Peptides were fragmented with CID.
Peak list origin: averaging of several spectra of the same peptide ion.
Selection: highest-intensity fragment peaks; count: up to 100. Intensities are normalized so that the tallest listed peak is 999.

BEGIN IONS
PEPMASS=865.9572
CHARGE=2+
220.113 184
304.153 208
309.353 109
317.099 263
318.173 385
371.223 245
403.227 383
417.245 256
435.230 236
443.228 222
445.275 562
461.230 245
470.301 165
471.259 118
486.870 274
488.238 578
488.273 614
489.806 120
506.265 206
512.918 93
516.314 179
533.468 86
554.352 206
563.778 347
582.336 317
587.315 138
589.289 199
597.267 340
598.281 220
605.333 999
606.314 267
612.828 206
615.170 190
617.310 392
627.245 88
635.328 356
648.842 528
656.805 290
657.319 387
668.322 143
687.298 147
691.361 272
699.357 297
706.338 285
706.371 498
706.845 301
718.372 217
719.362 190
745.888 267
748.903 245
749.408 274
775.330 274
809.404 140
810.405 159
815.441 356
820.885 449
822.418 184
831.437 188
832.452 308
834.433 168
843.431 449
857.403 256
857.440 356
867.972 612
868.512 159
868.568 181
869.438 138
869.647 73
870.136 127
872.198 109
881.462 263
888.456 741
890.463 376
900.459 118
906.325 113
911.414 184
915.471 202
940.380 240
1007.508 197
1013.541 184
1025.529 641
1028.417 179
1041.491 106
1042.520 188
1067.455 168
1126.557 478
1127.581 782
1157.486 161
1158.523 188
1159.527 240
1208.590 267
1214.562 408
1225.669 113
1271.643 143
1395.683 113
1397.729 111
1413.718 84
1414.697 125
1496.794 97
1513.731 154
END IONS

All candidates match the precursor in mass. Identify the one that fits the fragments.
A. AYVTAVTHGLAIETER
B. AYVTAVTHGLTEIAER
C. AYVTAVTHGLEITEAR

Option B: AYVTAVTHGLTEIAER.

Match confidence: 99%
Fragment ions:
- 304.153: y2
- 371.223: int VTAV
- 435.230: b4
- 471.259: y4-NH3
- 488.238: b5-H2O
- 488.273: y4
- 506.265: b5
- 563.778: y10++
- 587.315: b6-H2O
- 605.333: b6
- 617.310: y5
- 648.842: y12++
- 699.357: y13++
- 706.371: b7
- 718.372: y6
- 748.903: y14++
- 749.408: y14++ isotope
- 815.441: a8
- 831.437: y7
- 843.431: b8
- 857.440: precursor-NH3++
- 888.456: y8
- 900.459: b9
- 1007.508: y9-H2O
- 1013.541: b10
- 1025.529: y9
- 1126.557: y10
- 1208.590: y11-NH3
- 1225.669: y11
- 1397.729: y13
- 1496.794: y14